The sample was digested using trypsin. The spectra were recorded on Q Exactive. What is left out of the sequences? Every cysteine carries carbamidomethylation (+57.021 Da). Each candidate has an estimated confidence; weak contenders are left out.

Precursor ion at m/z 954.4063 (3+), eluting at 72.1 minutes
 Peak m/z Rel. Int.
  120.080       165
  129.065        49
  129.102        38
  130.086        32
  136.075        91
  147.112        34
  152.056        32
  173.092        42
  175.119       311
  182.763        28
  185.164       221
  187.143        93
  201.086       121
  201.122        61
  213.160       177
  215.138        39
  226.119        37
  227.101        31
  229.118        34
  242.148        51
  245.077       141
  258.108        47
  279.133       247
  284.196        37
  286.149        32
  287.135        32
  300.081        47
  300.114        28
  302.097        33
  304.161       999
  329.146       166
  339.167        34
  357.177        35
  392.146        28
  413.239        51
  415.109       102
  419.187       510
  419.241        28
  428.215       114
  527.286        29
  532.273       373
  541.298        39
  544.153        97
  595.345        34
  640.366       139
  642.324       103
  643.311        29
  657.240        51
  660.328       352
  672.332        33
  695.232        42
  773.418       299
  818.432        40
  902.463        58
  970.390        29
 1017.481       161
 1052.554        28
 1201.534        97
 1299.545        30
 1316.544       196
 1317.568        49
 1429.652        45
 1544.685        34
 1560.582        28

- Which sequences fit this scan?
  LVAEQVMGDEFDLDS(ph)DDELQIDER - very high

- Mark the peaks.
  y1 +R at 175.119, y2 +E at 304.161, y3 +D at 419.187, y4 +I at 532.273, y5 +Q at 660.328, y6 +L at 773.418, y7 +E at 902.463, y8 +D at 1017.481, b2 +LV at 213.160, b3 +A at 284.196, b4 +E at 413.239, b5 +Q at 541.298, b6 +V at 640.366, y2-H2O at 286.149, y2-NH3 at 287.135, y5-H2O at 642.324, y5-NH3 at 643.311, b12-NH3 at 1317.568, b13-H2O at 1429.652, b14-H2O at 1544.685, a2 at 185.164, internal AE-CO at 173.092, internal AE at 201.086, internal DL-CO at 201.122, internal DL at 229.118, internal LQ at 242.148, internal DE at 245.077, internal EQ at 258.108, internal GDE at 302.097, internal AEQ at 329.146, internal EQV-H2O at 339.167, internal EQV at 357.177, internal DEF at 392.146, internal VAEQ at 428.215, Imm-F at 120.080

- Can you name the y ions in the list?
  y1, y2, y3, y4, y5, y6, y7 and y8.

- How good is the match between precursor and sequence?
  The error is -0.9 ppm, given a calculated m/z of 954.4072.

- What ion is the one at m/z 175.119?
  The signal at m/z 175.119 is annotated y1: the last residue (R), charge 1+.

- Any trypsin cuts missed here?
  None present.